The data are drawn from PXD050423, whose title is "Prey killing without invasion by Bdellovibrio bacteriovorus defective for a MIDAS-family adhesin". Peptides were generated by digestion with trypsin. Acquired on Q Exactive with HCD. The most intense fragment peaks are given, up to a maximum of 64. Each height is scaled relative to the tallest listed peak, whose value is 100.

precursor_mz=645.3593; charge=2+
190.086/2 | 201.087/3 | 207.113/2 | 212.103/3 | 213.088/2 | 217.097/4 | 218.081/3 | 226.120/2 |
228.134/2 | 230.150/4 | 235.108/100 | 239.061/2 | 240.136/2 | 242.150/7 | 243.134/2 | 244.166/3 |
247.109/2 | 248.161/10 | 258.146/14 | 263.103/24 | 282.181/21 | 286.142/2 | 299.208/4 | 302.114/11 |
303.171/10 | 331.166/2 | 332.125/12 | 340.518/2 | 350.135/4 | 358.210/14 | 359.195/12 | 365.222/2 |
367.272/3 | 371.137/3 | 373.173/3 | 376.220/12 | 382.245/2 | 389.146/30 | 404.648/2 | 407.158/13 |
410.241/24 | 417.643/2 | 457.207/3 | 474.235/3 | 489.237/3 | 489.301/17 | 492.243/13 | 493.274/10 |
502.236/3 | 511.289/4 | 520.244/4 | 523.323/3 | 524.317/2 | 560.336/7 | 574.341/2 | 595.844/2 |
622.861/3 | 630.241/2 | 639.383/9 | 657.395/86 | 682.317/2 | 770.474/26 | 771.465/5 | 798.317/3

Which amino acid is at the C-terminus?
Lysine, i.e. K.

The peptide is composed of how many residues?
Its length is 12 residues.

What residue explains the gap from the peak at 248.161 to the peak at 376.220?
For a gap of 128.059, the match is glutamine (Q), with residue mass 128.059.

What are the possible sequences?
DFSGIIPALQTK (prob. 99%)

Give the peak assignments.
235.108 [a2], 657.395 [y6], 389.146 [b4-H2O], 770.474 [y7], 263.103 [b2], 410.241 [internal PALQ], 282.181 [internal IPA], 489.301 [y4], 358.210 [y3-H2O], 258.146 [internal SGI], 492.243 [a5], 407.158 [b4], 359.195 [y3-NH3], 332.125 [b3-H2O], 376.220 [y3], 248.161 [y2], 639.383 [y6-H2O], 560.336 [y5], 242.150 [internal LQ], 230.150 [y2-H2O], 511.289 [internal PALQT], 520.244 [b5], 350.135 [b3], 502.236 [b5-H2O], 240.136 [internal SGI-H2O]

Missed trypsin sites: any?
No site was missed.

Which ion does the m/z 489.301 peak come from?
The ion y4 gives the peak at m/z 489.301; it corresponds to the last 4 residues (LQTK), charge 1+.

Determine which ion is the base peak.
Assignment for m/z 235.108: a2, i.e. the first 2 residues (DF), charge 1+, minus CO.

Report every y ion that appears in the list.
y2, y3, y4, y5, y6 and y7.